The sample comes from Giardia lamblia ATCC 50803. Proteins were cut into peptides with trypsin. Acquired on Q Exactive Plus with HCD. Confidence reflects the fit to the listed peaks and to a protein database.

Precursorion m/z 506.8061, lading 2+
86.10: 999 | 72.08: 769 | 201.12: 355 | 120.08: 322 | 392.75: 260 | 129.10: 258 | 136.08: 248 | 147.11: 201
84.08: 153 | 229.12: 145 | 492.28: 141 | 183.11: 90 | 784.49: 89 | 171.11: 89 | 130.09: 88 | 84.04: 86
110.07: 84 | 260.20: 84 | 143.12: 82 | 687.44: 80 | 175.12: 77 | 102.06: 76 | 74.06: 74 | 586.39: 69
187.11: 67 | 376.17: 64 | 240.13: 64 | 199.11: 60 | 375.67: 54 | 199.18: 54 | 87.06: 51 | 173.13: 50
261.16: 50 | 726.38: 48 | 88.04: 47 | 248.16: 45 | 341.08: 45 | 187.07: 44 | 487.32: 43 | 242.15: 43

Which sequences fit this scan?
LDPTVLLNK (confidence 99%)

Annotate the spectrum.
147.11 is y1; 261.16 is y2; 487.32 is y4; 586.39 is y5; 687.44 is y6; 784.49 is y7; 392.75 is y7++; 229.12 is b2; 129.10 is y1-H2O; 130.09 is y1-NH3; 201.12 is a2; 171.11 is internal-PT-CO; 199.11 is internal-PT; 72.08 is Imm-V; 74.06 is Imm-T; 84.08 is Imm-K-NH3; 86.10 is Imm-L/I; 87.06 is Imm-N; 88.04 is Imm-D

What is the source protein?
Chromosome segregation protein (GL50803_0014345, A8BZG4, Giardia intestinalis), residues 659 to 667.